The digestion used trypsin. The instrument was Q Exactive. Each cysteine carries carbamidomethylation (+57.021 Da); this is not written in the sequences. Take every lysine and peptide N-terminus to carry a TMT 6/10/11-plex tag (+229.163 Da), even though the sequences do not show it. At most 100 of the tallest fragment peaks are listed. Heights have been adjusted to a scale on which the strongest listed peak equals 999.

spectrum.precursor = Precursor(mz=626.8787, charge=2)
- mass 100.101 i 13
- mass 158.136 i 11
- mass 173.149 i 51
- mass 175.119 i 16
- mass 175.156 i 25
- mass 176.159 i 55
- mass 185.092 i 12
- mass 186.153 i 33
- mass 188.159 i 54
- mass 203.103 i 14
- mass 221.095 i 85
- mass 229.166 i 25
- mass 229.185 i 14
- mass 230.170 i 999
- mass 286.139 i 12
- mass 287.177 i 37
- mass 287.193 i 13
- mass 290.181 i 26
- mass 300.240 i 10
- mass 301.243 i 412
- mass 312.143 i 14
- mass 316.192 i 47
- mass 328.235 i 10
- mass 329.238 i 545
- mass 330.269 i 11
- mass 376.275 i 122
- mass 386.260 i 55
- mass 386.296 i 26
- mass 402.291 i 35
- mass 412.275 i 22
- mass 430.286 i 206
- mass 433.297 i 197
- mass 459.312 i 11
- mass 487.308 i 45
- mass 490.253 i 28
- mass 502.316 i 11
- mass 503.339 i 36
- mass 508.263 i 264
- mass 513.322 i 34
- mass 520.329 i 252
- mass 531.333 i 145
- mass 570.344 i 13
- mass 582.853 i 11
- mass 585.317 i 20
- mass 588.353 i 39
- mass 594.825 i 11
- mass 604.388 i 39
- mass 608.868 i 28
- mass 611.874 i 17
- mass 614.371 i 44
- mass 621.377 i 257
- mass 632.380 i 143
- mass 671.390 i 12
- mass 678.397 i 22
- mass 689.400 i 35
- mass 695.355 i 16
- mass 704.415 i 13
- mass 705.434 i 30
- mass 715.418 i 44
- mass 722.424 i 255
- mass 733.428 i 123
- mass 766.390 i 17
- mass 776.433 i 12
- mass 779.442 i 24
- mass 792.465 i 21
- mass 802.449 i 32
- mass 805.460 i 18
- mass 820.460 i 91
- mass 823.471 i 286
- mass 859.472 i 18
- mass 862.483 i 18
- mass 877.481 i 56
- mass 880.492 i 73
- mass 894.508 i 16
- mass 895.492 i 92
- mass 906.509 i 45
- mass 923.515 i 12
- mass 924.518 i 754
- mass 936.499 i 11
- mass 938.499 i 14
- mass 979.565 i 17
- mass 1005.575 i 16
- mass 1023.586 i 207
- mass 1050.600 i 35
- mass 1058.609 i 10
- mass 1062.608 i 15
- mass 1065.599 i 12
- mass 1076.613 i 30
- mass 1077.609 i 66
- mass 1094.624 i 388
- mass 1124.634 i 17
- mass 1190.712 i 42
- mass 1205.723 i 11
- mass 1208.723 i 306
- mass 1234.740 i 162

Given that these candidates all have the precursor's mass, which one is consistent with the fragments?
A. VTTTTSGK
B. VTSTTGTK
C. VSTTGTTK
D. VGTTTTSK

Option A: VTTTTSGK. Counting the matched b and y ions gives 14 for A, 7 for B, 5 for C and 8 for D.

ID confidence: very high
Annotation:
376.28 y1
433.30 y2
520.33 y3
621.38 y4
722.42 y5
823.47 y6
924.52 y7
329.24 b1
430.29 b2
531.33 b3
632.38 b4
733.43 b5
820.46 b6
877.48 b7
502.32 y3-H2O
704.42 y5-H2O
805.46 y6-H2O
906.51 y7-H2O
412.28 b2-H2O
513.32 b3-H2O
614.37 b4-H2O
715.42 b5-H2O
802.45 b6-H2O
859.47 b7-H2O
301.24 a1
402.29 a2
503.34 a3
604.39 a4
705.43 a5
792.47 a6
185.09 internal TT-H2O
203.10 internal TT
230.17 tag ion